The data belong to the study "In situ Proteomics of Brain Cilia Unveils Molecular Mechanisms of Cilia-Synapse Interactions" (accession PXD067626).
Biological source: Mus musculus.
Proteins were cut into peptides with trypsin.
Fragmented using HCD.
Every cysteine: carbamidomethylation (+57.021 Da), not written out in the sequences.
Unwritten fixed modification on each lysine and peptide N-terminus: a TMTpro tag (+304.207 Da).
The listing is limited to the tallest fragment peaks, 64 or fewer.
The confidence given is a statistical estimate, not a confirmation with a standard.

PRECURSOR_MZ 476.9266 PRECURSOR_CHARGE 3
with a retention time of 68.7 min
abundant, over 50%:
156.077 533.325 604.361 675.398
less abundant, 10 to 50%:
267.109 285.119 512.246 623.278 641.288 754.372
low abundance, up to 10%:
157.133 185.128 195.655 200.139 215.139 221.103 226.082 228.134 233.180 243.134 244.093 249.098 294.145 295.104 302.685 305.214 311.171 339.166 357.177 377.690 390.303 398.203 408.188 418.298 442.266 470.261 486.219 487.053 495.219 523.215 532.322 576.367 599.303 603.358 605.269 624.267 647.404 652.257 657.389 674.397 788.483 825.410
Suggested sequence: LDAAIENIEH - high
Calculated mass: 1427.7581 Da; Precursor error: -0.1 ppm; Intensity explained: 92%; Cleavages seen: 9 of 9; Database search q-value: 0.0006; From protein: Leucine-rich PPR motif-containing protein, mitochondrial (Lrpprc, Q6PB66)
Peaks accounted for: {"156.077": "y(1)", "157.133": "AI-CO internal", "185.128": "AI internal", "200.139": "NI-CO internal", "215.139": "IE-CO internal", "226.082": "EN-H2O internal", "228.134": "NI internal", "243.134": "IE internal", "244.093": "EN internal", "267.109": "y(2)-H2O", "285.119": "y(2)", "305.214": "intact tag", "339.166": "IEN-H2O internal", "357.177": "IEN internal", "377.690": "y(6)²⁺", "390.303": "a(1)", "398.203": "y(3)", "418.298": "b(1)", "470.261": "IENI internal", "486.219": "ENIE internal", "495.219": "y(4)-NH3", "512.246": "y(4)", "533.325": "b(2)", "576.367": "a(3)", "604.361": "b(3)", "623.278": "y(5)-H2O", "624.267": "y(5)-NH3", "641.288": "y(5)", "647.404": "a(4)", "657.389": "b(4)-H2O", "675.398": "b(4)", "754.372": "y(6)", "788.483": "b(5)", "825.410": "y(7)"}